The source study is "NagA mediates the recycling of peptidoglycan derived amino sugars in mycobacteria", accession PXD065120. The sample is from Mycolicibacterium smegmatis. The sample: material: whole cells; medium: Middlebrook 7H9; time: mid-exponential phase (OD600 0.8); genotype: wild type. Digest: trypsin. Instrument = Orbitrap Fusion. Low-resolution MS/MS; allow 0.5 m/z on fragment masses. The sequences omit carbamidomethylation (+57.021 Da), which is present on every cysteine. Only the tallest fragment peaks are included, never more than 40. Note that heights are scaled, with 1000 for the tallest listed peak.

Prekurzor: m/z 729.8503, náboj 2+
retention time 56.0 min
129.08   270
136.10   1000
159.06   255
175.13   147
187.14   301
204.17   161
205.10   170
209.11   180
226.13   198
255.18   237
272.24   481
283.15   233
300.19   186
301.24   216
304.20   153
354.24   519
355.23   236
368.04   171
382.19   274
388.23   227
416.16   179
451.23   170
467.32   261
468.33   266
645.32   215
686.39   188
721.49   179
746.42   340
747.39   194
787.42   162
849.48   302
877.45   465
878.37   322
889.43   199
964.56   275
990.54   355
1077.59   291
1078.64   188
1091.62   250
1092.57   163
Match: FGYTLMTEQSGPK
How sure: 99%
Not ruled out: n/a
Modified residues: none
Calculated monoisotopic mass: 1457.6861 Da
Mass error: -0.0 ppm
Matched intensity: 48%
Backbone bonds with an ion: 8 of 12
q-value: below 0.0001
Residues whose order the peaks leave open: F1-G2, E8-Q9, G11-K13
Explained peaks: {"y1-H2O": 129.08, "immonium Y": 136.10, "b2-H2O": 187.14, "b2": 205.10, "y2-H2O": 226.13, "y3-H2O": 283.15, "y3": 301.24, "y4": 388.23, "b4-H2O": 451.23, "y6": 645.32, "y7": 746.42, "y7 iso1": 747.39, "y8": 877.45, "y8 iso1": 878.37, "y9": 990.54, "y10": 1091.62, "y10 iso1": 1092.57}